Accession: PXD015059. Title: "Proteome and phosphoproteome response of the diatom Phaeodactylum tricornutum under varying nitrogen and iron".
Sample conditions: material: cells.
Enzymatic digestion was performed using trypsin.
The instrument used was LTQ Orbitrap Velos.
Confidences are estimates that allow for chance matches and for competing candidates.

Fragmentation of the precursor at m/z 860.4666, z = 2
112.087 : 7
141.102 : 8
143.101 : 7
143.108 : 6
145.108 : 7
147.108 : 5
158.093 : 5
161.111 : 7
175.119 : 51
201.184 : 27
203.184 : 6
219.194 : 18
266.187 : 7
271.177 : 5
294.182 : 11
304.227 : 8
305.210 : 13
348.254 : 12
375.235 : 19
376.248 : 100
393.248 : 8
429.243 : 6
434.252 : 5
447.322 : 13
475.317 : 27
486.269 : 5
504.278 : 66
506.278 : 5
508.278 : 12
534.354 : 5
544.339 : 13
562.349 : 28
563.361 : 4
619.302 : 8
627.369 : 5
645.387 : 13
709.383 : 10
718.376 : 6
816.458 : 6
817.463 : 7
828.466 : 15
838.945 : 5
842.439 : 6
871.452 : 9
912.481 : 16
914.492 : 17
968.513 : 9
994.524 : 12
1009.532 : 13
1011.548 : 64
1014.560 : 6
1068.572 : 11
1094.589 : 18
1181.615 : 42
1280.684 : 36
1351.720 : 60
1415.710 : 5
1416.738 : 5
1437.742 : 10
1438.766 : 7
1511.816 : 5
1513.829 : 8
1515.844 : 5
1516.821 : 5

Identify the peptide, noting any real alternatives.
[+304.2054]-AVSM[+15.9949]PPVVDESLR
Estimated confidence: 99%

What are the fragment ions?
175.12 = y1, 375.24 = y3, 504.28 = y4, 619.30 = y5, 718.38 = y6, 914.49 = y8, 1011.55 = y9, 506.28 = y9++, 376.25 = b1, 475.32 = b2, 562.35 = b3, 709.38 = b4, 158.09 = y1-NH3, 271.18 = y2-NH3, 486.27 = y4-H2O, 994.52 = y9-NH3, 1094.59 = y10-CH4SO, 1181.62 = y11-CH4SO, 1280.68 = y12-CH4SO, 544.34 = b3-H2O, 645.39 = b4-CH4SO, 348.25 = a1, 447.32 = a2, 534.35 = a3, 828.47 = precursor-CH4SO++, 294.18 = internal PPV, 393.25 = internal PPVV, 508.28 = internal PPVVD, 112.09 = immonium R-NH3, 305.21 = tag ion

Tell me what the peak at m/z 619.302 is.
The peak at m/z 619.302 is assigned to y5, which represents the last 5 residues (DESLR), charge 1+.